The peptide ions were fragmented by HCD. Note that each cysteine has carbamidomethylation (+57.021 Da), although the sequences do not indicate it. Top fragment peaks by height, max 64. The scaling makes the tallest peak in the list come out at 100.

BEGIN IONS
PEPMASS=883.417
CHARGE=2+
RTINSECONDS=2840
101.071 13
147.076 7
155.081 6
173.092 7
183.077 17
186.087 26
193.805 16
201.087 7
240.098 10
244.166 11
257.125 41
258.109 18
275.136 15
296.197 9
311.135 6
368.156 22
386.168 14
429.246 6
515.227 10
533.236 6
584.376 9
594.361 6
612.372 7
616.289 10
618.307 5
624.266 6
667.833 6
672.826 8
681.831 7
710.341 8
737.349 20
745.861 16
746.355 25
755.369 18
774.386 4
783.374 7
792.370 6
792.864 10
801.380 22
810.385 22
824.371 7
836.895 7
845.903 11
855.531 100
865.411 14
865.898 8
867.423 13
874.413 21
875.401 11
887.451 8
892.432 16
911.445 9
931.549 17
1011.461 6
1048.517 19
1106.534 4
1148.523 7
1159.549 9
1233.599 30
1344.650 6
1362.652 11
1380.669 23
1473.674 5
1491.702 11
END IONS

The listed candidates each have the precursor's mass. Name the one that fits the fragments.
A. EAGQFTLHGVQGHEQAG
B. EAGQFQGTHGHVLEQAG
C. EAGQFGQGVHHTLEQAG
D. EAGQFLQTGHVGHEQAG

Answer: C

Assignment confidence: very strong
Fragment ions:
* 147.076 = y2
* 275.136 = y3
* 618.307 = y6
* 755.369 = y7
* 892.432 = y8
* 1048.517 = y10
* 1233.599 = y12
* 1380.669 = y13
* 783.374 = y15^2+
* 201.087 = b2
* 258.109 = b3
* 386.168 = b4
* 533.236 = b5
* 874.413 = b9
* 1011.461 = b10
* 1148.523 = b11
* 1362.652 = b13
* 681.831 = b13^2+
* 1491.702 = b14
* 746.355 = b14^2+
* 810.385 = b15^2+
* 845.903 = b16^2+
* 257.125 = y3-18
* 875.401 = y8-17
* 1159.549 = y11-17
* 745.861 = y14-18^2+
* 183.077 = b2-18
* 240.098 = b3-18
* 368.156 = b4-18
* 515.227 = b5-18
* 616.289 = b12-18^2+
* 1344.650 = b13-18
* 672.826 = b13-18^2+
* 801.380 = b15-18^2+
* 836.895 = b16-18^2+
* 173.092 = a2
* 186.087 = int(GQ)
* 101.071 = imm(Q)